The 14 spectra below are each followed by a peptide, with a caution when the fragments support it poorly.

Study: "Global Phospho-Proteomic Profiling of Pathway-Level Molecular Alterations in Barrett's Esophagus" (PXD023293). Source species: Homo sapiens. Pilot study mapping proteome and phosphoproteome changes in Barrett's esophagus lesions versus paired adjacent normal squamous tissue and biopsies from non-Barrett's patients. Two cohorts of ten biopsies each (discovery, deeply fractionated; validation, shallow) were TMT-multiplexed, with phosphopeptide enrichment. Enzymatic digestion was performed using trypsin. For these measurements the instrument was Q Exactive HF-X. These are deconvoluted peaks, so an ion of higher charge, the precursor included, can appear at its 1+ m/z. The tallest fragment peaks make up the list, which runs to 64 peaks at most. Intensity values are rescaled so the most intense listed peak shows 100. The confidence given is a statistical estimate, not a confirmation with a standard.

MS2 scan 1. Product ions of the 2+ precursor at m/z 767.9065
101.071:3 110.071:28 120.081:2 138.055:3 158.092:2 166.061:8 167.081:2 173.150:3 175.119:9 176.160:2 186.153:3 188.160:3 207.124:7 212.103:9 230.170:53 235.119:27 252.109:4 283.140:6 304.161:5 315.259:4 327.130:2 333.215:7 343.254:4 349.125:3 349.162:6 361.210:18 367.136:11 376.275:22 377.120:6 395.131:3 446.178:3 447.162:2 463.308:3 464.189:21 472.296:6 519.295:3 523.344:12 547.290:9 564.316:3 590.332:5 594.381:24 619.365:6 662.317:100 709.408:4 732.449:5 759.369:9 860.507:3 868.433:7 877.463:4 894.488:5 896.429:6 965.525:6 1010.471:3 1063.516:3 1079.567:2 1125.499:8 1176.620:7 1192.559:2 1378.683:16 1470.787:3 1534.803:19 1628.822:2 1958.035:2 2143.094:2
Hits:
  [+229.1629]-LEFIQQNEER, probability 90%
Assignments: 101.071 = imm Q; 120.081 = imm F; 158.092 = y1-NH3; 175.119 = y1; 230.170 = tag ion; 304.161 = y2; 315.259 = a1; 343.254 = b1; 472.296 = b2; 619.365 = b3; 732.449 = b4; 860.507 = b5; 1063.516 = y8; 1192.559 = y9; 1534.803 = parent

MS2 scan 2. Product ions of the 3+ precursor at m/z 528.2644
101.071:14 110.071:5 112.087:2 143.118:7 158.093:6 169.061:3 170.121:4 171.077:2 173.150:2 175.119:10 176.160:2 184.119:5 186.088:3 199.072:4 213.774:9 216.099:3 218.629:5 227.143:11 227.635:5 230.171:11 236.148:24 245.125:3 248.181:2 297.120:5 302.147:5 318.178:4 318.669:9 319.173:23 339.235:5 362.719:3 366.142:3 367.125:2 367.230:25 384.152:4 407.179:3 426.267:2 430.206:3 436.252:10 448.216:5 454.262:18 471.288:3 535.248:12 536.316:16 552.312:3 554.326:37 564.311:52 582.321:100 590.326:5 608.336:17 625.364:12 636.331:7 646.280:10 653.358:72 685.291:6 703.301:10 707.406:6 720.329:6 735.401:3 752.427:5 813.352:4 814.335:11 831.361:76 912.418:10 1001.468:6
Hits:
  [+229.1629]-HSQAVQ[-17.0265]GQSEGSR, probability 50%
  [+229.1629]-HSQAVQGQ[-17.0265]SEGSR, probability 25%
Assignments (top candidate): 101.071 = imm Q; 110.071 = imm H; 112.087 = imm R-NH3; 158.093 = y1-NH3; 169.061 = internal-Q[-17.0265]G; 175.119 = y1; 184.119 = b1 2+; 186.088 = internal-GQ; 216.099 = y4-NH3 2+; 218.629 = b2-H2O 2+; 227.635 = b2 2+; 230.171 = tag ion; 245.125 = y2-NH3; 297.120 = internal-Q[-17.0265]GQ; 302.147 = y3-NH3; 318.178 = b4-H2O 2+; 318.669 = b4-NH3 2+; 319.173 = y3; 339.235 = a1; 367.230 = b1; 384.152 = internal-Q[-17.0265]GQS; 407.179 = y8-H2O 2+; 426.267 = a2; 430.206 = y4-H2O; 436.252 = b2-H2O; 448.216 = y4; 454.262 = b2; 535.248 = y5; 554.326 = a3; 564.311 = b3-H2O; 582.321 = b3; 625.364 = a4; 636.331 = b4-NH3; 646.280 = y6-NH3; 653.358 = b4; 703.301 = y7-NH3; 720.329 = y7; 735.401 = b5-NH3; 752.427 = b5; 813.352 = y8-H2O; 814.335 = y8-NH3; 831.361 = y8; 912.418 = y9-H2O; 1001.468 = y10

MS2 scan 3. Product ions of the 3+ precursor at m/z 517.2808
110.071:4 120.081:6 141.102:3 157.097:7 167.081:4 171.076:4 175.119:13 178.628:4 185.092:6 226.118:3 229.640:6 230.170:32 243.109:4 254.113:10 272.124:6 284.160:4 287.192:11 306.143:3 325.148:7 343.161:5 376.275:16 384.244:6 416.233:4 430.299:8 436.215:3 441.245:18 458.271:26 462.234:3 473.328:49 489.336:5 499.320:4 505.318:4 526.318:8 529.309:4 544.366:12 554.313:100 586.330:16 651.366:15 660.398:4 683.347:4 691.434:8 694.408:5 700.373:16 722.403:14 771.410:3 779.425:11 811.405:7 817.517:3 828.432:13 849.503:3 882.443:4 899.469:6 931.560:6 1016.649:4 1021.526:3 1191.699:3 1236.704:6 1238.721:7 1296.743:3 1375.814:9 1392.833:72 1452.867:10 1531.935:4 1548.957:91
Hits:
  [+229.1629]-GPP[+15.9949]GPAGANGAP[+15.9949]GLR, probability 75%
Assignments: 175.119 = y1; 226.118 = internal-GPA; 229.640 = y4 2+; 230.170 = tag ion; 243.109 = internal-GAN; 284.160 = internal-P[+15.9949]GL; 287.192 = b1; 384.244 = b2; 436.215 = internal-PP[+15.9949]GPA; 441.245 = y4-NH3; 458.271 = y4; 526.318 = a4; 529.309 = y5; 554.313 = b4; 586.330 = y6; 651.366 = b5; 683.347 = y7-NH3; 694.408 = a6; 700.373 = y7; 722.403 = b6; 771.410 = y8; 779.425 = b7; 811.405 = y9-NH3; 828.432 = y9; 882.443 = y10-NH3; 899.469 = y10; 1021.526 = b10

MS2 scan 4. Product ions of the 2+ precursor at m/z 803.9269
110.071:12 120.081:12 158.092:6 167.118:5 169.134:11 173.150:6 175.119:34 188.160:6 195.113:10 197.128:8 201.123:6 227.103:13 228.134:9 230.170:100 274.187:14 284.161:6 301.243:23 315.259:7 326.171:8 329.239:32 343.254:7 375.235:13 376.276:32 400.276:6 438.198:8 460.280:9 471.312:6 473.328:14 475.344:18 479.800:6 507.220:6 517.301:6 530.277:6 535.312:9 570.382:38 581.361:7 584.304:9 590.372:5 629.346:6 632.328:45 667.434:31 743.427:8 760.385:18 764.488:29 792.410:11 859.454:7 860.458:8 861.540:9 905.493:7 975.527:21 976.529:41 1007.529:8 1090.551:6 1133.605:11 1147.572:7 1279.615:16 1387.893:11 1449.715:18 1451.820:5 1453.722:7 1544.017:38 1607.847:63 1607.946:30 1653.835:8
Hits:
  [+229.1629]-VMGN[+0.9840]QVFPEVTR, probability 99%
Assignments: 120.081 = imm F; 158.092 = y1-NH3; 175.119 = y1; 230.170 = tag ion; 301.243 = a1; 326.171 = internal-PEV; 329.239 = b1; 375.235 = y3; 460.280 = b2; 517.301 = b3; 584.304 = y5-NH3; 632.328 = b4; 760.385 = b5; 859.454 = b6; 975.527 = y8; 1090.551 = y9; 1147.572 = y10

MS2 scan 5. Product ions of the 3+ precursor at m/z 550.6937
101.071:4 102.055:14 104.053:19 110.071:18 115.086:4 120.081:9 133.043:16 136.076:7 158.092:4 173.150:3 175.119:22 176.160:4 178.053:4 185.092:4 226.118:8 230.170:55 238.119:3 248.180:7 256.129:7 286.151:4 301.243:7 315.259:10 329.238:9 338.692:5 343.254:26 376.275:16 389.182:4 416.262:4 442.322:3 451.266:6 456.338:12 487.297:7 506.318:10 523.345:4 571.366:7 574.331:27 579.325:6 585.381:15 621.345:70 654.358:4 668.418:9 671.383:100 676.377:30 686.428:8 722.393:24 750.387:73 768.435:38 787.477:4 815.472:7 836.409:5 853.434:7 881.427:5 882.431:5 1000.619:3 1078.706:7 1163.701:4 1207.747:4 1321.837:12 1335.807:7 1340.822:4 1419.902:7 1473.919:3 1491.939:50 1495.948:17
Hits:
  [+229.1629]-VLELTMK[+229.1629]K[+229.1629] at M+1, probability 40%
Assignments: 102.055 = imm E; 104.053 = imm M; 230.170 = tag ion; 301.243 = a1; 329.238 = b1; 376.275 = y1; 442.322 = b2; 571.366 = b3; 1078.706 = y5; 1207.747 = y6

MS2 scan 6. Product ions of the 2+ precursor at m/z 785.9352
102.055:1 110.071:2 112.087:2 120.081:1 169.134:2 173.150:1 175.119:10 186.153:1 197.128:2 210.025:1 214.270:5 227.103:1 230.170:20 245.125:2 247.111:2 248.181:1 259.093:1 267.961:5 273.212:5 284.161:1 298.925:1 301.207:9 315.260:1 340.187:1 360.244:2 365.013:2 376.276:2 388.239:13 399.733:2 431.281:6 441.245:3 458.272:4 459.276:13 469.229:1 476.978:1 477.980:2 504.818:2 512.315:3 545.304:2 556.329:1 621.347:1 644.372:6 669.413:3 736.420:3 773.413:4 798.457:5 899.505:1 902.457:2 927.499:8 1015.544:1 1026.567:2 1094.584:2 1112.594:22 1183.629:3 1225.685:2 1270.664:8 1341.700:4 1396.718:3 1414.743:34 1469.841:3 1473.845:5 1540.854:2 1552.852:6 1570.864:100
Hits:
  [+229.1629]-ASAPIEEVSPVSR, probability 99%
Assignments: 102.055 = imm E; 112.087 = imm R-NH3; 175.119 = y1; 230.170 = tag ion; 245.125 = y2-NH3; 273.212 = a1; 284.161 = internal-VSP; 301.207 = b1; 340.187 = internal-PIE; 360.244 = a2; 388.239 = b2; 431.281 = a3; 441.245 = y4-NH3; 458.272 = y4; 459.276 = b3; 469.229 = internal-PIEE; 545.304 = y5; 556.329 = b4; 644.372 = y6; 669.413 = b5; 773.413 = y7; 798.457 = b6; 899.505 = a7; 902.457 = y8; 927.499 = b7; 1015.544 = y9; 1026.567 = b8; 1094.584 = y10-H2O; 1112.594 = y10; 1183.629 = y11; 1270.664 = y12; 1570.864 = parent

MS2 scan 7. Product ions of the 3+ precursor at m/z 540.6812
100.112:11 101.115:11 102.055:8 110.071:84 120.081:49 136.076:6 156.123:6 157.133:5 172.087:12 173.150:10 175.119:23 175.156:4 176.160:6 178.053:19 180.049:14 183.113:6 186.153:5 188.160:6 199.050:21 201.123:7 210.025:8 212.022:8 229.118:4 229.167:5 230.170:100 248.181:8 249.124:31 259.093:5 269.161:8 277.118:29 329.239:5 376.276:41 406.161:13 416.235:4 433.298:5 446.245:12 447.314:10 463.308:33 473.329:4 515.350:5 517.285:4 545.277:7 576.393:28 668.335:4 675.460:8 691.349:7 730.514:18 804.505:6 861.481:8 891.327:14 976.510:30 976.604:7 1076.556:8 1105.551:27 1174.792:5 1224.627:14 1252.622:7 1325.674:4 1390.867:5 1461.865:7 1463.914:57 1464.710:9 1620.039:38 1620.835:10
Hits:
  [+229.1629]-LFALRDVISK[+229.1629], probability 15%
  [+229.1629]-TDLSQLK[+229.1629]K[+229.1629], probability 15%
Assignments (top candidate): 120.081 = imm F; 230.170 = tag ion; 376.276 = y1; 463.308 = y2; 576.393 = y3; 675.460 = y4

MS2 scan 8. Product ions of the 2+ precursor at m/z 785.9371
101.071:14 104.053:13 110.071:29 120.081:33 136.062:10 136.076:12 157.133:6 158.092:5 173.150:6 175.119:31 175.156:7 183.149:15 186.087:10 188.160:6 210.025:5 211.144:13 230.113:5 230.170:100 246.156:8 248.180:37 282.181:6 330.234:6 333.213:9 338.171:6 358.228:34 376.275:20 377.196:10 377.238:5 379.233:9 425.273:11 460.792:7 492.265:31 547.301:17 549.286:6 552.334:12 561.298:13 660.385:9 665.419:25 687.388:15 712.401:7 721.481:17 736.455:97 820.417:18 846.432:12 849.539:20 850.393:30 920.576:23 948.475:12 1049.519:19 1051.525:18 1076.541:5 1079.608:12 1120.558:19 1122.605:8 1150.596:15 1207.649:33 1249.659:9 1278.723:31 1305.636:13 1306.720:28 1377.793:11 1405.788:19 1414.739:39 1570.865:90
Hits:
  [+229.1629]-FDGWDK[+229.1629]VVF, probability 99%
Assignments: 120.081 = imm F; 230.170 = tag ion; 377.238 = b1; 492.265 = b2; 549.286 = b3; 721.481 = y4; 850.393 = b5; 1079.608 = y7; 1207.649 = b6; 1278.723 = a7; 1306.720 = b7; 1377.793 = a8; 1405.788 = b8; 1570.865 = parent

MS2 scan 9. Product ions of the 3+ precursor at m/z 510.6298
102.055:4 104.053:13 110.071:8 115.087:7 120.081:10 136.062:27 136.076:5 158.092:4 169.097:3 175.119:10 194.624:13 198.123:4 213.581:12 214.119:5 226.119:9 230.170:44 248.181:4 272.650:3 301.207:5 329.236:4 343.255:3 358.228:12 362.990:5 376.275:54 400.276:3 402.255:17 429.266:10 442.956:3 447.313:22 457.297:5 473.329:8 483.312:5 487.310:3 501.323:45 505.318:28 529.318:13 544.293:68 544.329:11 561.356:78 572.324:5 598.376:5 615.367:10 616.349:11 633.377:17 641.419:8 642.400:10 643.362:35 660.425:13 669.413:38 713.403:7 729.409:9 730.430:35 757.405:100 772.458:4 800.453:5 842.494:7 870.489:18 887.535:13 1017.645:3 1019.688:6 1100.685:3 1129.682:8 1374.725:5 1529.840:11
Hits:
  [+229.1629]-ATVPAMPQEK[+229.1629], probability 99%
Assignments: 102.055 = imm E; 104.053 = imm M; 230.170 = tag ion; 301.207 = b1; 376.275 = y1; 402.255 = b2; 473.329 = a3; 483.312 = b3-H2O; 487.310 = y2-H2O; 501.323 = b3; 505.318 = y2; 598.376 = b4; 615.367 = y3-H2O; 616.349 = y3-NH3; 633.377 = y3; 641.419 = a5; 669.413 = b5; 713.403 = y4-NH3; 730.430 = y4; 772.458 = a6; 800.453 = b6

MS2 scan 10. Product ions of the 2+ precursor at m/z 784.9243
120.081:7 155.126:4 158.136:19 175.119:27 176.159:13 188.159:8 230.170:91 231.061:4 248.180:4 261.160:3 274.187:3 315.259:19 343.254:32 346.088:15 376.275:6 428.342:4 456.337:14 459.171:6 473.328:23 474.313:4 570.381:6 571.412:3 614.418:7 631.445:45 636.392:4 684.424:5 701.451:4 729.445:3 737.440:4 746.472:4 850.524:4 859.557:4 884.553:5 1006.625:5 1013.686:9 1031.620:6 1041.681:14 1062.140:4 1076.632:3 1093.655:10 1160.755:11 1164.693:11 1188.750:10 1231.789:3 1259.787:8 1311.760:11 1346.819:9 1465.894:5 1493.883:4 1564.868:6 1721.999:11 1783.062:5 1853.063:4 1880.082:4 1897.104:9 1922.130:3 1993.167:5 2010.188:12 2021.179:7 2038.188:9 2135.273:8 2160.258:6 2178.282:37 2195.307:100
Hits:
  DDDIFIITYPK[+229.1629], probability 90%
Assignments: 120.081 = imm F; 230.170 = tag ion; 231.061 = b2; 346.088 = b3; 376.275 = y1; 459.171 = b4; 473.328 = y2; 636.392 = y3; 737.440 = y4; 850.524 = y5; 1093.655 = y7-NH3

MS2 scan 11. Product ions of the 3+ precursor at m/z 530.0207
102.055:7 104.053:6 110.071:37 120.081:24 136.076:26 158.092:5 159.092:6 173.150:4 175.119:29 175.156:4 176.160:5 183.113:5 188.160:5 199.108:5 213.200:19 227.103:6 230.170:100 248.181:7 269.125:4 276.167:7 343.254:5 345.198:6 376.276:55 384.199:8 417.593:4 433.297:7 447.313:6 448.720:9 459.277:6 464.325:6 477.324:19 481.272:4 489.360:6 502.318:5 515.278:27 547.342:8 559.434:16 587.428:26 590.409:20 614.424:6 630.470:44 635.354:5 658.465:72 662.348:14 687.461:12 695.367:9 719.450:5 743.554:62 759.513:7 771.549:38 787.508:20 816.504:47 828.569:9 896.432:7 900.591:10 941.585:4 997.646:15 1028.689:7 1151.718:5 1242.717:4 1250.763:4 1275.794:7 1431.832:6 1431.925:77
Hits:
  [+229.1629]-AK[+229.1629]ELPTLK[+229.1629] at M+1, probability 99%
Assignments: 102.055 = imm E; 230.170 = tag ion; 376.276 = y1; 489.360 = y2; 590.409 = y3; 630.470 = a2; 658.465 = b2; 687.461 = y4; 759.513 = a3; 787.508 = b3; 900.591 = b4; 997.646 = b5

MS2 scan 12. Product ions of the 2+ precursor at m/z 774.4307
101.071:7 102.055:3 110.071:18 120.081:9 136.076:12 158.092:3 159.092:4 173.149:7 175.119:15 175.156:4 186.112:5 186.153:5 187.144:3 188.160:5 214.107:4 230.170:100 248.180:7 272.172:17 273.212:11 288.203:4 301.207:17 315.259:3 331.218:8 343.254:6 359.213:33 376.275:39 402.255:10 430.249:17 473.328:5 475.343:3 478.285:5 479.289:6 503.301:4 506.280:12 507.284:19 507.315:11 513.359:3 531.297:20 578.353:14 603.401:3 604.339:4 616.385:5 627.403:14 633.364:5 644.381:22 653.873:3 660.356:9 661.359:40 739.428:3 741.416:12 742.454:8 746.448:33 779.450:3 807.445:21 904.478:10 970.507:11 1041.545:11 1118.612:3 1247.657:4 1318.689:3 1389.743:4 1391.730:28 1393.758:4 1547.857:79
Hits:
  [+229.1629]-AETLYYAMK[+229.1629], probability 99%
Assignments: 102.055 = imm E; 136.076 = imm Y; 230.170 = tag ion; 273.212 = a1; 301.207 = b1; 376.275 = y1; 402.255 = a2; 430.249 = b2; 503.301 = a3; 507.315 = y2; 531.297 = b3; 578.353 = y3; 616.385 = a4; 644.381 = b4; 741.416 = y4; 779.450 = a5; 807.445 = b5; 904.478 = y5; 970.507 = b6; 1041.545 = b7; 1118.612 = y7; 1247.657 = y8; 1547.857 = parent

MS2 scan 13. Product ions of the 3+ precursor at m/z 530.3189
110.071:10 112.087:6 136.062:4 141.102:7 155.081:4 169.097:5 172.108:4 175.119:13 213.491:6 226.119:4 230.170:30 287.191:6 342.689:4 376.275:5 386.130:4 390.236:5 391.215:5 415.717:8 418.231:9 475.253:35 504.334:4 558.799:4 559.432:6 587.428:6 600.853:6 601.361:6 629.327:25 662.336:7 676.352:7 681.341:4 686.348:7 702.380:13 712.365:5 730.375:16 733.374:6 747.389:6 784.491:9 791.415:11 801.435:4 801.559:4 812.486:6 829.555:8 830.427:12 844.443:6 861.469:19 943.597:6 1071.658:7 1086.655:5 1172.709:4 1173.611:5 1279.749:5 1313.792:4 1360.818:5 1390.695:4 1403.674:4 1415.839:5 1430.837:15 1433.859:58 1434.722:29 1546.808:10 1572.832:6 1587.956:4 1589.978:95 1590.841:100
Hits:
  [+229.1629]-K[+229.1629]VQEQELTR, probability 80%
Assignments: 112.087 = imm R-NH3; 175.119 = y1; 230.170 = tag ion; 559.432 = a1; 587.428 = b1; 600.853 = b6 2+; 629.327 = y5-NH3; 943.597 = b4; 1071.658 = b5; 1313.792 = b7

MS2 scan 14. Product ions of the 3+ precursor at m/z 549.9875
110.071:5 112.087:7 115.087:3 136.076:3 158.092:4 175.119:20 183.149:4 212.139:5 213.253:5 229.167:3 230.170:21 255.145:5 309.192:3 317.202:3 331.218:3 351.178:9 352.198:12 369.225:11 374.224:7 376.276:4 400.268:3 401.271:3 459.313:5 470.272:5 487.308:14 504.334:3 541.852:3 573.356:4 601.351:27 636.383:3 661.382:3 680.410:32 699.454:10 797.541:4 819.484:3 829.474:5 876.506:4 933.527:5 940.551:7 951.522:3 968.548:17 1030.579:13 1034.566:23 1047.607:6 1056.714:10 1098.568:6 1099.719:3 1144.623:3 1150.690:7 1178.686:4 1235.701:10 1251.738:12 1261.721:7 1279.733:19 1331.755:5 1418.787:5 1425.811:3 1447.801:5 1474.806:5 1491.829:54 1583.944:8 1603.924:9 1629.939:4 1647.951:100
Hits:
  [+229.1629]-SGLNPGGRPITPPR, probability 99%
Assignments: 112.087 = imm R-NH3; 158.092 = y1-NH3; 175.119 = y1; 230.170 = tag ion; 255.145 = y2-NH3; 317.202 = b1; 352.198 = y3-NH3; 369.225 = y3; 374.224 = b2; 459.313 = a3; 470.272 = y4; 487.308 = b3; 573.356 = a4; 601.351 = b4; 680.410 = y6; 819.484 = y7-NH3; 876.506 = y8-NH3; 933.527 = y9-NH3; 940.551 = a8; 951.522 = b8-NH3; 968.548 = b8; 1030.579 = y10-NH3; 1047.607 = y10; 1144.623 = y11-NH3; 1150.690 = a10; 1178.686 = b10; 1251.738 = a11; 1261.721 = b11-H2O; 1279.733 = b11; 1331.755 = y13; 1647.951 = parent